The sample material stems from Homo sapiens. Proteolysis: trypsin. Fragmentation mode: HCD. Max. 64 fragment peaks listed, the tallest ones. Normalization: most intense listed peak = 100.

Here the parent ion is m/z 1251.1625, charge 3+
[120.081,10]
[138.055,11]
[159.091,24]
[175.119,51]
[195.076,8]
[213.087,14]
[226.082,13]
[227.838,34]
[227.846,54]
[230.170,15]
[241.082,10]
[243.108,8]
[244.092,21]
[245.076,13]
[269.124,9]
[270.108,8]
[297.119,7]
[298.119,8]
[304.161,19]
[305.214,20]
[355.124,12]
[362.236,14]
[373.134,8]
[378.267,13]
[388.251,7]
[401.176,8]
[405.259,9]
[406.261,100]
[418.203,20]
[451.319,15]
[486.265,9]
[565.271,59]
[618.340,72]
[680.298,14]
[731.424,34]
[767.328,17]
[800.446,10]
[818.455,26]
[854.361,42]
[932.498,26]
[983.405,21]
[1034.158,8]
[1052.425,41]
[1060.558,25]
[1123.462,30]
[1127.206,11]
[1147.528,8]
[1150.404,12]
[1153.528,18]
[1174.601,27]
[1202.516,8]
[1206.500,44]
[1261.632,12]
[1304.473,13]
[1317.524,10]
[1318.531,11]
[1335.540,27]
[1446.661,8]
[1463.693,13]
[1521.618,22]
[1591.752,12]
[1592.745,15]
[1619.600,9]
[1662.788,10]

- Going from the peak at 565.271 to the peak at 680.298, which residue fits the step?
  For a gap of 115.027, the match is aspartate (D), with residue mass 115.027.

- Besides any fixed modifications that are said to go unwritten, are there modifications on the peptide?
  Yes, list a TMTpro tag on the N-terminus, phosphorylation on T19 and phosphorylation on S21.

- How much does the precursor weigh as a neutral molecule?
  Computed: 3750.466 Da. Method: (m/z − 1.00728) × 3.

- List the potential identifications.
  (tmtpro)-TPDLSNQNSSDQANEEWET(ph)AS(ph)ESSDFNER - confident

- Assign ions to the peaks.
  175.119 → y1
304.161 → y2
418.203 → y3
565.271 → y4
680.298 → y5
767.328 → y6
854.361 → y7
983.405 → y8
1150.404 → y9
406.261 → b1
618.340 → b3
731.424 → b4
818.455 → b5
932.498 → b6
1060.558 → b7
1174.601 → b8
1261.632 → b9
1463.693 → b11
1591.752 → b12
1662.788 → b13
401.176 → y3-NH3
1052.425 → y9-H3PO4
1123.462 → y10-H3PO4
1304.473 → y11-H3PO4
1619.600 → y13-H3PO4
800.446 → b5-H2O
1446.661 → b11-NH3
378.267 → a1
213.087 → PD internal
243.108 → NQ internal
244.092 → DQ internal
355.124 → NEE-H2O internal
373.134 → NEE internal
120.081 → immonium F
159.091 → immonium W
305.214 → tag ion
1592.745 → b12 isotope

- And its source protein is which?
  Protein PRRC2C (PRRC2C, Q9Y520), residues 1480 to 1508.

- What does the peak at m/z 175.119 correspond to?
  It is y1 at m/z 175.119: the last residue (R), charge 1+.

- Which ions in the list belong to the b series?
  b1, b3, b4, b5, b6, b7, b8, b9, b11, b12 and b13.

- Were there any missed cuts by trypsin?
  There are none.